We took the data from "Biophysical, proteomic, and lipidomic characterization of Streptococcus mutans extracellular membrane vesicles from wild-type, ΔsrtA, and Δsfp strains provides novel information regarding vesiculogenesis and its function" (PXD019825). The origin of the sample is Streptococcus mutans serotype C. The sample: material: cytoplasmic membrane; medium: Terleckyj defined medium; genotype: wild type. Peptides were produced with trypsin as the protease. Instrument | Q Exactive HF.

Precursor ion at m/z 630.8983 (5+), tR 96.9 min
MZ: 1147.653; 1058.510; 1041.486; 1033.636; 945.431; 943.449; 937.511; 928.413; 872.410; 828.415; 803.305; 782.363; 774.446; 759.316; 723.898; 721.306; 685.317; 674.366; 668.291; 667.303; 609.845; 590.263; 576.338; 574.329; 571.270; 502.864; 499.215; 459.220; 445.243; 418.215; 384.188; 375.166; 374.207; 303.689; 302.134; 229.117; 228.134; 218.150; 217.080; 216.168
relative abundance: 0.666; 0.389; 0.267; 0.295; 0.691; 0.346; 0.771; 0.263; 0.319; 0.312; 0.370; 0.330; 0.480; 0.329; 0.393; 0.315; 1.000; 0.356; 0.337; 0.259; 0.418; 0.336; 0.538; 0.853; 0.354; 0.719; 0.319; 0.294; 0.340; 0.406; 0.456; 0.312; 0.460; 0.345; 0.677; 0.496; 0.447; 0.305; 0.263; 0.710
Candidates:
1) RFDNGMIC(cam)ATENSAVVEAPIYKEWLAK, carrying a calcium ion in place of two protons (+37.947 Da) at an undetermined site: 0.40
Peak identities: 218.150: y(2); 374.207: int. PIY; 445.243: int. APIY; 574.329: y(9)++; 590.263: b(5); 609.845: y(10)++; 674.366: y(11)++; 721.306: b(6); 723.898: y(12)++; 774.446: y(6); 803.305: b(14)++; 937.511: y(7); 1147.653: y(9)